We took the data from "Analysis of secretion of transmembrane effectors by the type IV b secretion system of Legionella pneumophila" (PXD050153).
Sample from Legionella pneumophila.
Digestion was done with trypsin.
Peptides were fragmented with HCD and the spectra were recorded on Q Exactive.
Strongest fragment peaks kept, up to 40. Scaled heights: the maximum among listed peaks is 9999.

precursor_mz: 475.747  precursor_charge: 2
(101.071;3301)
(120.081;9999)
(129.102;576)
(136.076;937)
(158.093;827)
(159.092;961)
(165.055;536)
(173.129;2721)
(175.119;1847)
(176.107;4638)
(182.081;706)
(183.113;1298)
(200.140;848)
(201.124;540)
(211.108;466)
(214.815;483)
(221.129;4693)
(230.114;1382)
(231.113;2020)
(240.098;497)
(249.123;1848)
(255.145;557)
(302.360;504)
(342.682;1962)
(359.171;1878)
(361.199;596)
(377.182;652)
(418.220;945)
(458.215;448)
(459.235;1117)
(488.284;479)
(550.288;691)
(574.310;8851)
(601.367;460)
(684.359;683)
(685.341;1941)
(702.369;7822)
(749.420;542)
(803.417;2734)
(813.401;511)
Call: FTQVGGWR
Match confidence: 99%
Molecular formula: C44H63N13O11 | Matched intensity: 71% | Source protein: Major outer membrane protein (NCTC12000_03175, A0A378K875) | Observed mass: 949.479 Da | Specificity: one end was not made by the enzyme
Fragment annotation:
| m/z | ion |
|---|---|
| 101.071 | imm Q |
| 120.081 | imm F |
| 158.093 | y1-NH3+ |
| 159.092 | imm W |
| 175.119 | y1+ |
| 221.129 | a2+ |
| 230.114 | internal TQ |
| 231.113 | b2-H2O+ |
| 249.123 | b2+ |
| 359.171 | b3-H2O+ |
| 361.199 | y2+ |
| 377.182 | b3+ |
| 418.220 | y3+ |
| 458.215 | y4-NH3+ |
| 574.310 | y5+ |
| 685.341 | y6-NH3+ |
| 702.369 | y6+ |
| 803.417 | y7+ |